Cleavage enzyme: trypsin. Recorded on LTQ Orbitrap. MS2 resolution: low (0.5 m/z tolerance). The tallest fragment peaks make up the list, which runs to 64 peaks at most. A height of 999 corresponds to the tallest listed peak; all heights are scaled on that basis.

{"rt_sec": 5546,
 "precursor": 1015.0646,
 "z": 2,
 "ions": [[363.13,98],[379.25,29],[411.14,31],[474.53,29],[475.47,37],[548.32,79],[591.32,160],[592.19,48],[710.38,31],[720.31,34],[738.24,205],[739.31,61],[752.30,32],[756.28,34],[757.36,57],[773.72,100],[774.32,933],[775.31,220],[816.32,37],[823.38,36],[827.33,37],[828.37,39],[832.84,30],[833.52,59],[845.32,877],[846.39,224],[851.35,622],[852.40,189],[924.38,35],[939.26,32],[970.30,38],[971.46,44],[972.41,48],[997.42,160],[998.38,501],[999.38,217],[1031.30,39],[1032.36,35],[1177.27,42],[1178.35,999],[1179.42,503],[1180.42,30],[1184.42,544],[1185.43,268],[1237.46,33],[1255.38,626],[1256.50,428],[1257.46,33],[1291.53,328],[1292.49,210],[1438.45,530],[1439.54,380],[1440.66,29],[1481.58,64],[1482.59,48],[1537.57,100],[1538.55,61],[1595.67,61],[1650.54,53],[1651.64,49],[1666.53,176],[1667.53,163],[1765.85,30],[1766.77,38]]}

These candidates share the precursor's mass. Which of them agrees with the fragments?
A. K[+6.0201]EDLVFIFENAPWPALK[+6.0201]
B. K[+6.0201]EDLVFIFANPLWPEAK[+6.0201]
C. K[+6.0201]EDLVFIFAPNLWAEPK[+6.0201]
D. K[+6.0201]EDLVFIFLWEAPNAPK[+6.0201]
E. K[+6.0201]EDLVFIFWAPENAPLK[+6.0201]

Answer E: K[+6.0201]EDLVFIFWAPENAPLK[+6.0201].

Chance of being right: 0.99
Labelled peaks: {"y3": 363.13, "y5": 548.32, "y7": 774.32, "y8": 845.32, "y9": 1031.30, "y10": 1178.35, "y11": 1291.53, "y12": 1438.45, "y13": 1537.57, "y15": 1765.85, "b5": 591.32, "b6": 738.24, "b7": 851.35, "b8": 998.38, "b9": 1184.42, "b10": 1255.38, "b12": 1481.58, "b13": 1595.67, "b14": 1666.53, "y7-18": 756.28, "y7-17": 757.36, "y8-18": 827.33, "y8-17": 828.37, "b6-18": 720.31, "b10-18": 1237.46, "a6": 710.38, "a7": 823.38, "a8": 970.30, "b5 13C": 592.19, "b6 13C": 739.31, "y7 13C": 775.31, "y8 13C": 846.39, "b7 13C": 852.40, "b8 13C": 999.38, "y10 13C": 1179.42, "b9 13C": 1185.43, "b10 13C": 1256.50, "y11 13C": 1292.49, "y12 13C": 1439.54, "b12 13C": 1482.59, "y13 13C": 1538.55, "b14 13C": 1667.53, "y15 13C": 1766.77}